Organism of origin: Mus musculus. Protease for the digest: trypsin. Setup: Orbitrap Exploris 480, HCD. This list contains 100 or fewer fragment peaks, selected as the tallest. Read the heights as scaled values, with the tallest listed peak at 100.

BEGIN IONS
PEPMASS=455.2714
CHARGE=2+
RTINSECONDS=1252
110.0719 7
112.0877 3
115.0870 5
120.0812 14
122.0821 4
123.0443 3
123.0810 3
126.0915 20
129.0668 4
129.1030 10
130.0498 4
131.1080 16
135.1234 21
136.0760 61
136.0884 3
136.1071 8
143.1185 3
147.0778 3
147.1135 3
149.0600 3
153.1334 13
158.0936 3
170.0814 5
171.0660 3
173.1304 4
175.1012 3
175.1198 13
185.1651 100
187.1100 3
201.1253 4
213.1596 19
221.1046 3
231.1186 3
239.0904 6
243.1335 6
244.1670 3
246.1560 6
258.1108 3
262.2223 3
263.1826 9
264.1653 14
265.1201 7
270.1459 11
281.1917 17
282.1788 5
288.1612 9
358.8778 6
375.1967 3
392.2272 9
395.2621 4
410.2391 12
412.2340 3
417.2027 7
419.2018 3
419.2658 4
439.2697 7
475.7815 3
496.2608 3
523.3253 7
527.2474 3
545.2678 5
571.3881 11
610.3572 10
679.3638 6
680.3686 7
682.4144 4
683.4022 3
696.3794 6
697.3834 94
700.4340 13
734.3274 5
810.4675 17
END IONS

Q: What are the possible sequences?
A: VISSIEQK[Label:13C(6)]
Estimated confidence: confident

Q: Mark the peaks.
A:
135.1234 y1-H2O
136.1071 y1-NH3
153.1334 y1
173.1304 int(IS-CO)
185.1651 a2
201.1253 int(IS)
213.1596 b2
243.1335 int(IE)
258.1108 int(EQ)
263.1826 y2-H2O
264.1653 y2-NH3
281.1917 y2
282.1788 b3-H2O
392.2272 y3-H2O
410.2391 y3
523.3253 y4
610.3572 y5
679.3638 y6-H2O
680.3686 y6-NH3
697.3834 y6
810.4675 y7